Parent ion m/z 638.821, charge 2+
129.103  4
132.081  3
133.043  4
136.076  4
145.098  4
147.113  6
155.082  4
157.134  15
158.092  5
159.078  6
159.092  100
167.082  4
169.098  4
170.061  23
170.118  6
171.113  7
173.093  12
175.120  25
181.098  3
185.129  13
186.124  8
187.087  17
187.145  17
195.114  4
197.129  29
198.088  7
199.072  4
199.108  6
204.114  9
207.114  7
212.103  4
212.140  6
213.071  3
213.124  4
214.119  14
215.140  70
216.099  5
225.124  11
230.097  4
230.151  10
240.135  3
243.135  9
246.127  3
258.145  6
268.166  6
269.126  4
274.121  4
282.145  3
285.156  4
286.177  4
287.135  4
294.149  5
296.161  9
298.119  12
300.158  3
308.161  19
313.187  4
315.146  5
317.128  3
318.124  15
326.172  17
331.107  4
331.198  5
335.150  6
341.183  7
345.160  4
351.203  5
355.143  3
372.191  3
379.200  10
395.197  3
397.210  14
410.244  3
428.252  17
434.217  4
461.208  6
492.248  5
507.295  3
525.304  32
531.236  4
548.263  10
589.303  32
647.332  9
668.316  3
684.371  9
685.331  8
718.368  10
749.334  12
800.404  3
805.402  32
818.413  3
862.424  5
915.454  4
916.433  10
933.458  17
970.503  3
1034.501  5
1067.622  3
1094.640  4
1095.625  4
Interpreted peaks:
y1 +K: 147.113
y2 +M[+15.9949]: 294.149
y3 +T: 395.197
y4 +P: 492.248
y5 +P: 589.303
y6 +C[+57.0215]: 749.334
y7 +L: 862.424
y8 +A: 933.458
y9 +T: 1034.501
b2 +EI: 243.135
y1-H2O: 129.103
y2-CH4SO: 230.151
y3-CH4SO: 331.198
y4-CH4SO: 428.252
y5-CH4SO: 525.304
y6-CH4SO: 685.331
y8-H2O: 915.454
y8-NH3: 916.433
y9-CH4SO: 970.503
b2-H2O: 225.124
b3-H2O: 326.172
b4-H2O: 397.210
a2: 215.140
int(ITA-H2O): 268.166
int(ITA): 286.177
int(PPT): 296.161
int(ALC[+57.0215]): 345.160
int(C[+57.0215]PP): 355.143
imm C(cam): 133.043
Assignment: EITALC[+57.0215]PPTM[+15.9949]K
Confidence: near certain, 99%
PTMs: carbamidomethylation on C6 and oxidation on M10
Chemical formula: C54H93N13O18S2
Matched intensity: 35%
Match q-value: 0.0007
Protein: Actin beta/gamma 1 (MGAL_10B046341, A0A8B6ERS1)
Observed mass: 1275.627 Da
Residues the ladder does not order: E1-I2

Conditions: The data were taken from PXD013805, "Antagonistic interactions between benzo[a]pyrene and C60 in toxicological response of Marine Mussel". Sample source (organism): Mytilus galloprovincialis. Recorded for this sample: material: digestive gland. Digestion of the proteins employed trypsin. Acquisition was done on LTQ Orbitrap Velos.